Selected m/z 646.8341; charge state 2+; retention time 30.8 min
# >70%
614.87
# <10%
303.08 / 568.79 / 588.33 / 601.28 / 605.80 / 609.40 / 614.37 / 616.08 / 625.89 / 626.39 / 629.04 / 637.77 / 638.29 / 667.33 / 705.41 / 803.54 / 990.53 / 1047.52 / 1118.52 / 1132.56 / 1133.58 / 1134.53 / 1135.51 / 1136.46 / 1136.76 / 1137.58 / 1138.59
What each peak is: b_4 at 667.33 | b_7 at 990.53 | b_8 at 1047.52 | b_9 at 1118.52 | precursor-H2O²⁺ at 637.77
Candidate: (tmtpro)-GM(ox)ASPPEGAR, probability 90%
Modifications: a TMTpro tag on the N-terminus and oxidation on M2
Theoretical neutral mass: 1291.6515 Da
Bonds covered: 4 of 9
Species: Streptomyces formicae

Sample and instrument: The specimen is from Streptomyces formicae. Sample conditions: material: whole-cell biomass; medium: SFM agar; time: 5 days growth. The sample was digested using trypsin. The instrument was Orbitrap Eclipse, and the fragmentation method was CID. Fragment m/z values are accurate only to about 0.5.